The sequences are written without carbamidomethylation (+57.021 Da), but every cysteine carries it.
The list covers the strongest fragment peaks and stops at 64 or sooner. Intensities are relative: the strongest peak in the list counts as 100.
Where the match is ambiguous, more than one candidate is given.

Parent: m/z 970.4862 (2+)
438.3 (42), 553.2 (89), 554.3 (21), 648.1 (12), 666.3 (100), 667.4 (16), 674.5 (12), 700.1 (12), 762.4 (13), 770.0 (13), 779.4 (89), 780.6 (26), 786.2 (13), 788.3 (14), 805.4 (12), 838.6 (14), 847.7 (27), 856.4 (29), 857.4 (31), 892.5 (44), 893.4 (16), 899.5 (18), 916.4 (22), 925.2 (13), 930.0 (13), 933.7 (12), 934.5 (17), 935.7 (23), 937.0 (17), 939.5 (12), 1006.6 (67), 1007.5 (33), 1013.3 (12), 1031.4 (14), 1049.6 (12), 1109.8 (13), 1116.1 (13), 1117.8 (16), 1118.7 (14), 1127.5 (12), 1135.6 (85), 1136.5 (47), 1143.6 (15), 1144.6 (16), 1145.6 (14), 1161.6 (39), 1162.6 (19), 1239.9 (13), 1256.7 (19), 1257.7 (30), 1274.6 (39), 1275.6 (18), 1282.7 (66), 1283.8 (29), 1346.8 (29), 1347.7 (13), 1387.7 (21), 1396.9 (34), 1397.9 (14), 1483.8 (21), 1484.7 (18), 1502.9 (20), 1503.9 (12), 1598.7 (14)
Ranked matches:
#1 IDLDSNFENLLLDYQK (prob. 99%)
PTMs: none; Molecular formula: C87H134N20O30; Calculated monoisotopic mass: 1938.9575 Da; Explained intensity: 73%; Bond coverage: 12 of 15; Protein match: Small ribosomal subunit biogenesis GTPase RsgA (rsgA, Q601H2); Position in protein: 112-127; Taxon: Mesomycoplasma hyopneumoniae; Order not shown by the fragments: I1-D2, Y14-K16
Fragment assignments: 438.3 -> y_3; 553.2 -> y_4; 666.3 -> y_5; 779.4 -> y_6; 892.5 -> y_7; 1006.6 -> y_8; 1135.6 -> y_9; 1282.7 -> y_10; 1396.9 -> y_11; 1483.8 -> y_12; 1598.7 -> y_13; 856.4 -> y_14++; 805.4 -> b_7; 934.5 -> b_8; 1161.6 -> b_10; 1274.6 -> b_11; 1387.7 -> b_12; 1502.9 -> b_13; 762.4 -> y_6-NH3; 788.3 -> b_7-NH3; 916.4 -> b_8-H2O; 1031.4 -> b_9-NH3; 1143.6 -> b_10-H2O; 1144.6 -> b_10-NH3; 1256.7 -> b_11-H2O; 554.3 -> y_4 isotope; 667.4 -> y_5 isotope; 780.6 -> y_6 isotope; 893.4 -> y_7 isotope; 1007.5 -> y_8 isotope; 1136.5 -> y_9 isotope; 1145.6 -> b_10-NH3 isotope; 1162.6 -> b_10 isotope; 1275.6 -> b_11 isotope; 1283.8 -> y_10 isotope; 1397.9 -> y_11 isotope; 1503.9 -> b_13 isotope

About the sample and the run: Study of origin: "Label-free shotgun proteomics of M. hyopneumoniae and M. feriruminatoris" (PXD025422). The study covers Mesomycoplasma hyopneumoniae 232 and Mycoplasma feriruminatoris. The sample: strain: 232; material: cells; medium: Hayflick medium without glucose with 0.5% sodium pyruvate; time: 48 h growth. Digest: trypsin. Acquisition: CID on LTQ Orbitrap Velos. Fragments were measured at unit resolution, so match them within 0.5 m/z.